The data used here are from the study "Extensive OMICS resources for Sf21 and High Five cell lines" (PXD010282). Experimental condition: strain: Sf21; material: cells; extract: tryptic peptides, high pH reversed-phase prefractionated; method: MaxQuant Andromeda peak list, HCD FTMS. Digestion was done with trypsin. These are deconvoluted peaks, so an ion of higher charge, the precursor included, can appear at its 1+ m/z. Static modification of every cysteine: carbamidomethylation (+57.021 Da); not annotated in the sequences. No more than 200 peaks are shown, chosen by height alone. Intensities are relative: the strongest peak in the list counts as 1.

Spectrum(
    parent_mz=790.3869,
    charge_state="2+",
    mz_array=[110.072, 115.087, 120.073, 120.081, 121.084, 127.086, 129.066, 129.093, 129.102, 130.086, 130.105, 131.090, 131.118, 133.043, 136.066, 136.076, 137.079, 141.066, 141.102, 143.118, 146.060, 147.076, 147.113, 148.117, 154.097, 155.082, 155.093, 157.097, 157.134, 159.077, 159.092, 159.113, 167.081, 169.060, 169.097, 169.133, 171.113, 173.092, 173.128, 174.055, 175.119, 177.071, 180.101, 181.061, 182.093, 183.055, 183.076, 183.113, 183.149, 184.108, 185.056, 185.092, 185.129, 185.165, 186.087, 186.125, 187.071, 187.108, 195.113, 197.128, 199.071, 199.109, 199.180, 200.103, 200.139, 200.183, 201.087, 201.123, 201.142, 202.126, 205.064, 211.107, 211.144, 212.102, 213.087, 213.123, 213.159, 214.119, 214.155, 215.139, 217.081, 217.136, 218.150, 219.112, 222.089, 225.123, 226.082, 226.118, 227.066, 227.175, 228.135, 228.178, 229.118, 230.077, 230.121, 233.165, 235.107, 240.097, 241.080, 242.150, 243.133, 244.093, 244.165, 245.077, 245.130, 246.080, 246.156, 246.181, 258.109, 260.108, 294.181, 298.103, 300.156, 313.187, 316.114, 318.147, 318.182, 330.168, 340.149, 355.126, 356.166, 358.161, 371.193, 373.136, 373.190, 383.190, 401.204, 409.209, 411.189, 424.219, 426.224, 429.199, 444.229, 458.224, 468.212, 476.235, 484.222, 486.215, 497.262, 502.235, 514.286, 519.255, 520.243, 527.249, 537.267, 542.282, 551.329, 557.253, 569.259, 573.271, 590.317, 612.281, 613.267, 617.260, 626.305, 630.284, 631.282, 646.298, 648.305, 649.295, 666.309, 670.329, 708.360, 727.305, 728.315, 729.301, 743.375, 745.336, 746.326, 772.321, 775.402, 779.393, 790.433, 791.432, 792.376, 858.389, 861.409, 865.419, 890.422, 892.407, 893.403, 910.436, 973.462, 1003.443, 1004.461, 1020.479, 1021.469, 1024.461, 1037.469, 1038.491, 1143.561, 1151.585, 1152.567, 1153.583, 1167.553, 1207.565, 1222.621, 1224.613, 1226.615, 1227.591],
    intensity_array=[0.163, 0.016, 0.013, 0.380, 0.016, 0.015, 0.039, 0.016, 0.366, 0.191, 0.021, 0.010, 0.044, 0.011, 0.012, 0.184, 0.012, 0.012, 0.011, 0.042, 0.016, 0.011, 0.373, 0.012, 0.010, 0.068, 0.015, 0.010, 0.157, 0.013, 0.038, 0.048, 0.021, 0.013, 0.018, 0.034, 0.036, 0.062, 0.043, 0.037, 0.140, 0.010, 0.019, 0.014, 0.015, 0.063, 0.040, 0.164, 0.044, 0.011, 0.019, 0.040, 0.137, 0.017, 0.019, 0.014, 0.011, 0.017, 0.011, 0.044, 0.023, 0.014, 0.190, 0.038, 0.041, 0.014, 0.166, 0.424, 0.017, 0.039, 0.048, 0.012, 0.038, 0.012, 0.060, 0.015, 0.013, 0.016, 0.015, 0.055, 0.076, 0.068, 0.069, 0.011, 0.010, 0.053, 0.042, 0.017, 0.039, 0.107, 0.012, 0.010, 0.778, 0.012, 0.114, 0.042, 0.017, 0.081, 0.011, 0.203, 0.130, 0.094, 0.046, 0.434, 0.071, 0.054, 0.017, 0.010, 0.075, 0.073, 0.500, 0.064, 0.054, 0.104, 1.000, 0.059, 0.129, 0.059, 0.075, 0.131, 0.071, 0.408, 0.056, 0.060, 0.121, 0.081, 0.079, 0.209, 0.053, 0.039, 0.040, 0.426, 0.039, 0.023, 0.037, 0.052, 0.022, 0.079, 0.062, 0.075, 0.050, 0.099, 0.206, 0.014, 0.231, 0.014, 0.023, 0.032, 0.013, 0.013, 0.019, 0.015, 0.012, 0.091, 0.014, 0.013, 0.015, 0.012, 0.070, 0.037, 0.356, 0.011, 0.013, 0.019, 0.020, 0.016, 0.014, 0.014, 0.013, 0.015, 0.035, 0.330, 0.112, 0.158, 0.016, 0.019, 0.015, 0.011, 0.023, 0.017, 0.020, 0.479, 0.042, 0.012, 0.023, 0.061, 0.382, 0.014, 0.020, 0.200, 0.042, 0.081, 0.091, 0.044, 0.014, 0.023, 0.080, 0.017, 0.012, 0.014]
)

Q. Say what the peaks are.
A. 147.113 = y(1), 294.181 = y(2), 409.209 = y(3), 537.267 = y(4), 666.309 = y(5), 779.393 = y(6), 910.436 = y(7), 1038.491 = y(8), 1151.585 = y(9), 1222.621 = y(10), 229.118 = b(2), 358.161 = b(3), 429.199 = b(4), 542.282 = b(5), 129.102 = y(1)-18, 130.086 = y(1)-17, 519.255 = y(4)-18, 520.243 = y(4)-17, 648.305 = y(5)-18, 893.403 = y(7)-17, 1020.479 = y(8)-18, 1021.469 = y(8)-17, 211.107 = b(2)-18, 340.149 = b(3)-18, 411.189 = b(4)-18, 201.123 = a(2), 330.168 = a(3), 401.204 = a(4), 514.286 = a(5), 157.134 = AL-28 internal, 173.092 = EA-28 internal, 183.076 = EA-18 internal, 185.129 = AL internal, 201.087 = EA internal, 214.155 = LQ-28 internal, 215.139 = LE-28 internal, 217.081 = DE-28 internal, 217.136 = ML-28 internal, 225.123 = LE-18 internal, 227.066 = DE-18 internal, 240.097 = EQ-18 internal, 242.150 = LQ internal, 243.133 = LE internal, 244.093 = QD internal, 245.077 = DE internal, 245.130 = ML internal, 258.109 = EQ internal, 260.108 = QM internal, 298.103 = DEA-18 internal, 313.187 = ALQ internal, 316.114 = DEA internal, 355.126 = EQD-18 internal, 371.193 = LEQ internal, 373.136 = EQD internal, 373.190 = LQM internal, 444.229 = ALQM internal, 502.235 = QMLE internal, 120.081 = imm F, 121.084 = imm F iso1, 130.105 = y(1)-18 iso1, 131.090 = y(1)-17 iso1, 148.117 = y(1) iso1, 202.126 = a(2) iso1, 230.121 = b(2) iso1, 246.080 = DE internal iso1

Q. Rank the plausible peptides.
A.
* IDEALQMLEQDFK, probability 0.99

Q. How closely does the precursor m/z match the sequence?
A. From the calculated m/z, 790.3873, an error of -0.5 ppm follows.

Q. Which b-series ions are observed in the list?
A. b2, b3, b4 and b5.